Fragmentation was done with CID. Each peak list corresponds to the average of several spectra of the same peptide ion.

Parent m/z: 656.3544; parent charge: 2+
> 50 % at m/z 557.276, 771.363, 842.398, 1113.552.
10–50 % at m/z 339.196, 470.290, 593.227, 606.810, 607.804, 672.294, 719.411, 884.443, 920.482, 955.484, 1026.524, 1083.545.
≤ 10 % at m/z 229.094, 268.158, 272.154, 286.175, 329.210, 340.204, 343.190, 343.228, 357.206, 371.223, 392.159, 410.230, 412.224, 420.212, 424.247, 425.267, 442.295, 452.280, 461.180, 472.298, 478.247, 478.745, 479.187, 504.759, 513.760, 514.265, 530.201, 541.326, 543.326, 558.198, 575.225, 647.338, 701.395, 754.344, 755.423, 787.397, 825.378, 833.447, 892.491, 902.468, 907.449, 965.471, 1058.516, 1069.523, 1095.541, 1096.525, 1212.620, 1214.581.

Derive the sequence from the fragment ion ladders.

The neutral mass of the precursor (m/z 656.3544, 2+) is 1310.694 Da.

y ladder, read from the C-terminal end, beginning with water plus a proton (19.018):
y 420.212: +401.194 = a gap, left open
y 557.276: +137.064 = H
y 672.294: +115.018 = D
y 771.363: +99.069 = V
y 842.398: +71.035 = A
y 955.484: +113.086 = L/I
y 1026.524: +71.040 = A
y 1113.552: +87.028 = S
y 1212.620: +99.068 = V
Last y ion to MH+: 99.08 = V

b ladder as read from the N-terminus, with a proton (1.007) as the base:
b 286.175: +285.168 = tentatively V + W, order unknown
b 357.206: +71.031 = A
b 470.290: +113.084 = L/I
b 541.326: +71.036 = A
b 755.423: +214.097 = tentatively D + V, order unknown
b 892.491: +137.068 = H
MH+ minus water minus the last b ion: 401.20 = a gap, left open

So far the sequence reads VVSALAVDH[401.194 Da], with masses in place of the unread parts. Each L may be isoleucine.

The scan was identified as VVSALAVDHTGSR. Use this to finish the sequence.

Gap 401.194 -> TGSR (401.202)
The whole peptide comes to 1310.694 Da, against 1310.694 measured.

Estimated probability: 99%
Labelled peaks:
842.398 y8
557.276 y5
771.363 y7
1113.552 y11
672.294 y6
955.484 y9
1026.524 y10
339.196 b4-H2O
606.810 y12++
470.290 b5
647.338 precursor-H2O++
541.326 b6
371.223 VSAL internal
420.212 y4
478.247 y9++
286.175 b3
343.190 SALA internal
442.295 a5
357.206 b4
329.210 a4
268.158 b3-H2O
1096.525 y11-NH3
272.154 SAL internal
1212.620 y12
825.378 y8-NH3
892.491 b9
504.759 y10-H2O++
452.280 b5-H2O
513.760 y10++
340.204 b4-H2O 13C
754.344 y7-NH3
755.423 b8
1095.541 y11-H2O